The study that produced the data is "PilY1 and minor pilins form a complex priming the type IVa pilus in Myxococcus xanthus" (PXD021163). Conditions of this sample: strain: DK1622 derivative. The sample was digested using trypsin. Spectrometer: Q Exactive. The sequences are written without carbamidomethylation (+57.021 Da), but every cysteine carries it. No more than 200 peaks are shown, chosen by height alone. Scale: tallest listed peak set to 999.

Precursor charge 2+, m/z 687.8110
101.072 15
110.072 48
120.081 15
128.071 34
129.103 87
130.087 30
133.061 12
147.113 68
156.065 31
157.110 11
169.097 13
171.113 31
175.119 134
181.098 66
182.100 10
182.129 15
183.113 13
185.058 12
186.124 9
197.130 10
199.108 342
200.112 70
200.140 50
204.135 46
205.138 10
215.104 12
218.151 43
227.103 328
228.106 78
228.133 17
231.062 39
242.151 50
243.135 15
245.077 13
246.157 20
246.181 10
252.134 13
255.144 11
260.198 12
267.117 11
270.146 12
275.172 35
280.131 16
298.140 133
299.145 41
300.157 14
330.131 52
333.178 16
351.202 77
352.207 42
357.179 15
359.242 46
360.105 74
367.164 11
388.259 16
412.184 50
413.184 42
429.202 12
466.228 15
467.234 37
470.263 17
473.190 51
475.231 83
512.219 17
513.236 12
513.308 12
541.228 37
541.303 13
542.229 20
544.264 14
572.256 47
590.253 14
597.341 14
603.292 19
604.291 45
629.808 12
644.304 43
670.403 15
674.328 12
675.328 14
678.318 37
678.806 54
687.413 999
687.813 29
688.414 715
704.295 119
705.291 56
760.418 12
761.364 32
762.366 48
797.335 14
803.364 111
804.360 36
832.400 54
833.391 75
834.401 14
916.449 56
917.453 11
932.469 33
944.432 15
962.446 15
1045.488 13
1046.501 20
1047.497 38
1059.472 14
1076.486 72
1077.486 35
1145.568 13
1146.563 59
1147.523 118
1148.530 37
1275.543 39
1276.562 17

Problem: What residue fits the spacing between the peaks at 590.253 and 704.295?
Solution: Gap 114.042: asparagine (N), residue mass 114.043.

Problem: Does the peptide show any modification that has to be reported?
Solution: Yes - deamidation on N2.

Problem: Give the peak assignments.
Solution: 175.119 (y(1)), 704.295 (y(6)), 803.364 (y(7)), 475.231 (y(4)), 916.449 (y(8)), 678.806 (prec-H2O²⁺), 330.131 (b(3)), 572.256 (b(5)), 1275.543 (y(11)), 804.360 (y(7) M+1), 687.813 (prec²⁺), 101.072 (imm. Q), 590.253 (y(5)), 544.264 (a(5)), 1045.488 (y(9)), 215.104 (b(2)), 157.110 (y(1)-H2O), 917.453 (y(8) M+1)

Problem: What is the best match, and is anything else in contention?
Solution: VN[Deamidated]DELVNDQGDR
Reliability: very high, 99%

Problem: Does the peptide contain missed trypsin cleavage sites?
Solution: There are none.

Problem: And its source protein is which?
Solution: Phosphate-selective porin O and P (MXAN_0562, Q1DEU2), residues 108 to 119.

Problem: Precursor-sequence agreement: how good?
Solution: The m/z should be 687.8102 in theory, so the error is +1.1 ppm.

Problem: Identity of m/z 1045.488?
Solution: Identity of m/z 1045.488: y(9) - the last 9 residues (ELVNDQGDR), charge 1+.